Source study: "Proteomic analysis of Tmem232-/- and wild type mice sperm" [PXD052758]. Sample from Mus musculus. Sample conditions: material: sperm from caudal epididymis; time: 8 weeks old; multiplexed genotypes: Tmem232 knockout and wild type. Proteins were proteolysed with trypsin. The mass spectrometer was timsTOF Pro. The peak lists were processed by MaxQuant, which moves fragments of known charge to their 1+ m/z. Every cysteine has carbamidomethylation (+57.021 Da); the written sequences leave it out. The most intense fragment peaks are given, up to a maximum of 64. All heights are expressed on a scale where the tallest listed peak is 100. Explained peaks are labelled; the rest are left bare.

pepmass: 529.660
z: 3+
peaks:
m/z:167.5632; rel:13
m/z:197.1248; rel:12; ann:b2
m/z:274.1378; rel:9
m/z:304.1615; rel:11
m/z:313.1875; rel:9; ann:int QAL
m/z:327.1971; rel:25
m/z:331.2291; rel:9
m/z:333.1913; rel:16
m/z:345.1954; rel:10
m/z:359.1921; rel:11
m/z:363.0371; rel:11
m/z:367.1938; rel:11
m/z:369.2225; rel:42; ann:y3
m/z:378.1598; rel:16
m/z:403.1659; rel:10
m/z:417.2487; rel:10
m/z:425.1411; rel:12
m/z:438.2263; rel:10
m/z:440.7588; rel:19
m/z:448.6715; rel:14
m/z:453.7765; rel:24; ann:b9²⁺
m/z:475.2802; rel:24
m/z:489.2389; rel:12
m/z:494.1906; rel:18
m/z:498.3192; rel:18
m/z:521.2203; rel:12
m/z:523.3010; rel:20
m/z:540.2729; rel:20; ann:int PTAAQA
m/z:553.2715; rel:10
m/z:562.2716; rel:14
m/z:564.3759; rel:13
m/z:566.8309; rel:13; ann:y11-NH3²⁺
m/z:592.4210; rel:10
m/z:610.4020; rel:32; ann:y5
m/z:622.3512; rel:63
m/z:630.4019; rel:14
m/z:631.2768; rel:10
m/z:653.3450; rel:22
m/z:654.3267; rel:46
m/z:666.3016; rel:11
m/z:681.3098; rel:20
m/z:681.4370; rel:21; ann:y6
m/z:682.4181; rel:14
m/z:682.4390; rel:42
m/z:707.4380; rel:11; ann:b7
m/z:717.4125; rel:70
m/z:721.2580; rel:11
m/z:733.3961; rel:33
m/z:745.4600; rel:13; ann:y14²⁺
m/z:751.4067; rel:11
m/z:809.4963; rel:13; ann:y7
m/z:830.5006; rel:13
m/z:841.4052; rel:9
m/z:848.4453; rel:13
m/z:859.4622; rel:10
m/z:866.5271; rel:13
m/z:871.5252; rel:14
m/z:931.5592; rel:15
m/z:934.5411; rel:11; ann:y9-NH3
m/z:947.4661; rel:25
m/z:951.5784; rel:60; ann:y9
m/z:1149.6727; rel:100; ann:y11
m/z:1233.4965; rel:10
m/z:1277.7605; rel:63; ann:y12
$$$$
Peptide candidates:
#1 PVLKPTAAQALKPPR: 0.99
Monoisotopic mass: 1585.9668 Da | Bond coverage: 10 of 14 | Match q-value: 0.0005 | Species: Mus musculus | Measured neutral mass: 1585.958 Da | Termini: one end was not made by the enzyme | Residues the ladder does not order: P5-T6, L11-K12, P13-R15